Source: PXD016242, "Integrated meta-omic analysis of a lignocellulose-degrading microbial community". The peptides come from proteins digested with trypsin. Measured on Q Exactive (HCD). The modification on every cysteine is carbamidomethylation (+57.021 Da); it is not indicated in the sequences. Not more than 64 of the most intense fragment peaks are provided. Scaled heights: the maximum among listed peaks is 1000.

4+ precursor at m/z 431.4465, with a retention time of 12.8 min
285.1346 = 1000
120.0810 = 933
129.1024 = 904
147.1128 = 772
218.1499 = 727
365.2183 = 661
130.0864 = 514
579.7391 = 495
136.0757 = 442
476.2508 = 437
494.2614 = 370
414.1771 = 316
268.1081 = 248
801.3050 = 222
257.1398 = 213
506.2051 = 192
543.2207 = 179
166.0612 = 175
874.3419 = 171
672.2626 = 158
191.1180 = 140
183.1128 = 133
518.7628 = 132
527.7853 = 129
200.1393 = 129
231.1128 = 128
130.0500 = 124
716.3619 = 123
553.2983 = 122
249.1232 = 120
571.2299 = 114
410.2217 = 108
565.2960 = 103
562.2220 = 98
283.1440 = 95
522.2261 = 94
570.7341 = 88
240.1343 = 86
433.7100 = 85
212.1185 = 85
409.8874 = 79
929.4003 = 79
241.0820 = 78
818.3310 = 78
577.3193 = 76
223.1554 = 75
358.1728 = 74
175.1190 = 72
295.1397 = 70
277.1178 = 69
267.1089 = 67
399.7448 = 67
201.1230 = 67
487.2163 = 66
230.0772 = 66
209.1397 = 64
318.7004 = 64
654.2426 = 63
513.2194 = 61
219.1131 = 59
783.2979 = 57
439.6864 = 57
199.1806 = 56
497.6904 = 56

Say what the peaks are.
m/z 147.1128: y1 +K
m/z 218.1499: y2 +A
m/z 365.2183: y3 +F
m/z 183.1128: y3 2+
m/z 494.2614: y4 +E
m/z 565.2960: y5 +A
m/z 285.1346: b2 +FH
m/z 414.1771: b3 +E
m/z 543.2207: b4 +E
m/z 672.2626: b5 +E
m/z 801.3050: b6 +E
m/z 929.4003: b7 +K
m/z 522.2261: b8 2+ +N
m/z 579.7391: b9 2+ +D
m/z 129.1024: y1-H2O
m/z 130.0864: y1-NH3
m/z 200.1393: y2-H2O
m/z 201.1230: y2-NH3
m/z 476.2508: y4-H2O
m/z 783.2979: b6-H2O
m/z 513.2194: b8-H2O 2+
m/z 570.7341: b9-H2O 2+
m/z 571.2299: b9-NH3 2+
m/z 257.1398: a2
m/z 191.1180: internal FA-CO
m/z 219.1131: internal FA
m/z 230.0772: internal ND
m/z 249.1232: internal EF-CO
m/z 267.1089: internal HE
m/z 277.1178: internal EF
m/z 358.1728: internal KND
m/z 487.2163: internal EKND
m/z 120.0810: imm(F)

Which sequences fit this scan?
{"FHEEEEKNDAEFAK": "99%"}

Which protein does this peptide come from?
Phosphoglycerate kinase (pgk, B5Y8I0, Coprothermobacter proteolyticus), residues 120 to 133.